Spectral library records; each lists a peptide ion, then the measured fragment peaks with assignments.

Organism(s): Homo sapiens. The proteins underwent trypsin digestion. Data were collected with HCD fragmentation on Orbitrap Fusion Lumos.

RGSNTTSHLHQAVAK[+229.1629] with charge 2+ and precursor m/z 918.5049
178.318(6%)
178.337(7%)
230.170(22%) [intact tag]
376.276(28%) [y1]
415.203(3%) [b4]
447.313(33%) [y2]
532.276(4%)
546.271(6%) [b10^2+]
546.382(12%) [y3]
554.785(3%)
610.301(14%) [b11^2+]
617.308(2%) [b6]
617.419(19%) [y4]
645.819(15%) [b12^2+]
681.353(3%)
695.355(9%) [b13^2+]
704.335(5%) [b7]
728.448(4%) [y5-NH3]
730.875(4%) [b14^2+]
745.476(15%) [y5]
796.369(3%)
811.947(4%) [y13^2+]
813.397(5%) [a8]
824.369(3%) [b8-NH3]
839.941(6%)
840.452(11%) [y14^2+]
841.402(8%) [b8]
882.534(26%) [y6]
887.488(4%)
887.979(3%)
888.983(5%)
895.493(3%)
896.491(27%)
900.487(3%)
900.988(11%)
901.477(5%)
903.496(8%)
909.495(29%) [parent-H2O^2+]
909.992(100%) [parent-NH3^2+]
910.449(4%)
926.479(14%) [a9]
937.444(3%) [b9-NH3]
954.472(13%) [b9]
995.621(8%) [y7]
1063.532(4%) [a10]
1074.508(3%) [b10-NH3]
1091.532(14%) [b10]
1132.679(6%) [y8]
1191.602(4%) [a11]
1219.596(7%) [b11]
1262.625(4%)
1290.634(5%) [b12]
1320.757(3%) [y10]
1361.699(9%) [a13]
1389.691(11%) [b13]
1432.737(7%) [a14]
1460.733(10%) [b14]
1478.741(6%)
1606.834(4%)
1660.842(4%)
1661.858(5%)
1677.869(5%)
1678.870(24%)
1681.878(12%)
Confidence: 0.99